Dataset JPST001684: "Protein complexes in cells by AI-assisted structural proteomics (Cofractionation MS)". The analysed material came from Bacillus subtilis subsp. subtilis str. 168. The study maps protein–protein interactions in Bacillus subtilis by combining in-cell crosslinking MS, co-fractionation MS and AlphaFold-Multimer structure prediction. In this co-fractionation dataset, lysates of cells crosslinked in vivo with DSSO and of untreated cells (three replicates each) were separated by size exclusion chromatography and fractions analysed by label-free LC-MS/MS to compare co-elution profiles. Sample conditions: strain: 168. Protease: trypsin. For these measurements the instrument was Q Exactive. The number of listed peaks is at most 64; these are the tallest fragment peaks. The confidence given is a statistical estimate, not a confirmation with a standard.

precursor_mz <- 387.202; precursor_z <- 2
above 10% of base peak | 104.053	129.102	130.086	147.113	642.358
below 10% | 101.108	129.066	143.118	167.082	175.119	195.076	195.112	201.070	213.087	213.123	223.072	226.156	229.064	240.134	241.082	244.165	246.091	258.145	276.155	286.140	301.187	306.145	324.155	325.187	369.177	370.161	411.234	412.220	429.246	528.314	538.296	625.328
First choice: MNVQGPK
Match probability: 99%
Alternative assignments: none found
Monoisotopic mass: 772.3902 Da; Matched intensity: 77%; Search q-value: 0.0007; Protein match: Uncharacterized zinc protease YmfH (ymfH, O31766); Organism: Bacillus subtilis; Measured neutral mass: 772.389 Da; Stretches of unproven order: none
Peak labels: [(147.113, "y1"), (129.102, "y1-18"), (130.086, "y1-17"), (104.053, "Imm-M"), (642.358, "y6"), (301.187, "y3"), (528.314, "y5"), (246.091, "b2"), (244.165, "y2"), (625.328, "y6-17"), (429.246, "y4"), (412.220, "y4-17"), (101.108, "Imm-K"), (226.156, "y2-18"), (411.234, "y4-18"), (229.064, "b2-17")]